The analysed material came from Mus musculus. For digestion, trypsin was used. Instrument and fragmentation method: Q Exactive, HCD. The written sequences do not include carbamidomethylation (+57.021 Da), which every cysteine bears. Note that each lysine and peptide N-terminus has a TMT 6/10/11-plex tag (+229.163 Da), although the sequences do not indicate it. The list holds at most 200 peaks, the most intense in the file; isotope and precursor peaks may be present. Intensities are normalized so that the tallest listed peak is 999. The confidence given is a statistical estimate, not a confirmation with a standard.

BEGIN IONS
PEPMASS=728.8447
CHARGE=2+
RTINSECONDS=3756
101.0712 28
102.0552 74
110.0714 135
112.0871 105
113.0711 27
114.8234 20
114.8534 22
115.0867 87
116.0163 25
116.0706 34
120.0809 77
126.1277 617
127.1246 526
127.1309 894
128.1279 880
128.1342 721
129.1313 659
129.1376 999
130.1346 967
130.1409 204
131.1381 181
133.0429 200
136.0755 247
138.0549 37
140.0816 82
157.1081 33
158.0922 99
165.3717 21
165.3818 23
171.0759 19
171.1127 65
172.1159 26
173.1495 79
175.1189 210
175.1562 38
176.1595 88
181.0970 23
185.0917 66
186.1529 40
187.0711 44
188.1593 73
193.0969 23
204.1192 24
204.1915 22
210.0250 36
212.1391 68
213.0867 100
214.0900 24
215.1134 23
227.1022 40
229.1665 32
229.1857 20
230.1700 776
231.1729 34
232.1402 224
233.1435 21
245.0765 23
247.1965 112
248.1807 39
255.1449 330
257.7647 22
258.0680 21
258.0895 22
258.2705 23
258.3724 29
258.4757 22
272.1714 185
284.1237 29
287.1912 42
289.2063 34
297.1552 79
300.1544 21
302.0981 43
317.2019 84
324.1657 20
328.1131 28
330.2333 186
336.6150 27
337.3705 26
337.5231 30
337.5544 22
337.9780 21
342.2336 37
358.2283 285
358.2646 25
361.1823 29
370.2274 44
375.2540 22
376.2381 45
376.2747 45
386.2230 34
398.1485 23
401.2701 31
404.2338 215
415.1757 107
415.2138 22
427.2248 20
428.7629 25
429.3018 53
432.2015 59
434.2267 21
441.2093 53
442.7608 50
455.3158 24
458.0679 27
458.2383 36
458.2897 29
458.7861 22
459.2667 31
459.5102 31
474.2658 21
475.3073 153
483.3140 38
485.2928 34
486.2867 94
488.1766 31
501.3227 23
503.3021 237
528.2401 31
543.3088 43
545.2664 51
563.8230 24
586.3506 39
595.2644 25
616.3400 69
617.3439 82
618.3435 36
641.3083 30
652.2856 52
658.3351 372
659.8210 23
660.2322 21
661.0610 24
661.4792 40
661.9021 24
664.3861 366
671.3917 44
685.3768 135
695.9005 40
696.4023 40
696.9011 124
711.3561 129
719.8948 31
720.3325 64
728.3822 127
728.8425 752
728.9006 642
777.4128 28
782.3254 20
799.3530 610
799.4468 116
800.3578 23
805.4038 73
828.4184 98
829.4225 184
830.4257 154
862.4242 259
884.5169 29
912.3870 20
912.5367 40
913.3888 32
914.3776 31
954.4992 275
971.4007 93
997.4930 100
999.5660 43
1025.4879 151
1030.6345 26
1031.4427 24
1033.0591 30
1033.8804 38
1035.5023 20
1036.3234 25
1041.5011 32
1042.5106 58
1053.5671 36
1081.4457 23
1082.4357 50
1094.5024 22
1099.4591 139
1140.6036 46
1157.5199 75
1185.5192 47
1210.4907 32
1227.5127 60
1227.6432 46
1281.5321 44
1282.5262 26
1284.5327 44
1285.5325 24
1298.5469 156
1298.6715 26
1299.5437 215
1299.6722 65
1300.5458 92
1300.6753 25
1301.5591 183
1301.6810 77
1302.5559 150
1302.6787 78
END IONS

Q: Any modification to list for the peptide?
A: No modification to report.

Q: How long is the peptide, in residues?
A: Number of residues: 10.

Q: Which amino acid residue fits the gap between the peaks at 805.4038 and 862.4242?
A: The gap comes to 57.0204. The residue that fits is glycine (G), residue mass 57.0215.

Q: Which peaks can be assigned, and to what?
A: y1 +R 175.1189, y2 +P 272.1714, y3 +C 432.2015, y4 +Y 595.2644, y5 +G 652.2856, y6 +F 799.3530, y7 +D 914.3776, y8 +G 971.4007, y9 +Q 1099.4591, b1 +Q 358.2283, b2 +Q 486.2867, b3 +G 543.3088, b4 +D 658.3351, b5 +F 805.4038, b6 +G 862.4242, b7 +Y 1025.4879, b8 +C 1185.5192, y1-H2O 157.1081, y1-NH3 158.0922, y2-NH3 255.1449, y3-NH3 415.1757, y6-NH3 782.3254, y9-H2O 1081.4457, y9-NH3 1082.4357, b4-NH3 641.3083, a1 330.2333, a2 458.2897, a5 777.4128, a7 997.4930, a8 1157.5199, precursor-NH3++ 720.3325, precursor++ 728.8425, Q immonium 101.0712, R-NH3 immonium 112.0871, F immonium 120.0809, C(cam) immonium 133.0429, Y immonium 136.0755, whole tag 230.1700, tag reporter 126.1277, tag reporter 127.1246, tag reporter 127.1309, tag reporter 128.1279, tag reporter 128.1342, tag reporter 129.1313, tag reporter 129.1376, tag reporter 130.1346, tag reporter 130.1409, tag reporter 131.1381, whole tag iso1 231.1729, y6 iso1 800.3578

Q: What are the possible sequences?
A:
- QQGDFGYCPR | firm, 99%

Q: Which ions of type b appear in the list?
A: b1, b2, b3, b4, b5, b6, b7 and b8.

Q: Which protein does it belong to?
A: Casein kinase II subunit beta (Csnk2b, P67871), residues 102 to 111; number of other genes with the same peptide: 1.

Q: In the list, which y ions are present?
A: y1, y2, y3, y4, y5, y6, y7, y8 and y9.